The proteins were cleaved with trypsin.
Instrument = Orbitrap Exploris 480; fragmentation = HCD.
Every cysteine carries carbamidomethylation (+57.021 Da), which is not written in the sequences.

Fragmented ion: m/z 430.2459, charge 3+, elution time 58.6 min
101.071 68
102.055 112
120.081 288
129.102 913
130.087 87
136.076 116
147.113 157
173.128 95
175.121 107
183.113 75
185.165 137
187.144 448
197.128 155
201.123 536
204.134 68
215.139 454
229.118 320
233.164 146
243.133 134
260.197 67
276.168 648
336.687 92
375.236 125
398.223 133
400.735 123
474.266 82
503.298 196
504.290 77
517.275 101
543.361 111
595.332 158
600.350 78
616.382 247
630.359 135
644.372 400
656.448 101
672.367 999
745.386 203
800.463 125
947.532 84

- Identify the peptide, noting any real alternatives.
  VEIFKPAIDTR (prob. 0.99)

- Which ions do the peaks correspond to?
  175.121 = y1 +R; 276.168 = y2 +T; 672.367 = y6; 336.687 = y6++; 800.463 = y7 +K; 400.735 = y7++; 947.532 = y8 +F; 474.266 = y8++; 595.332 = y10++ +EI; 229.118 = b2 +VE; 201.123 = a2; 215.139 = EI-CO internal; 243.133 = EI internal; 102.055 = imm. E; 120.081 = imm. F

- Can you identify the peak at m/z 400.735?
  Assignment for m/z 400.735: y7++, i.e. the last 7 residues (KPAIDTR), charge 2+.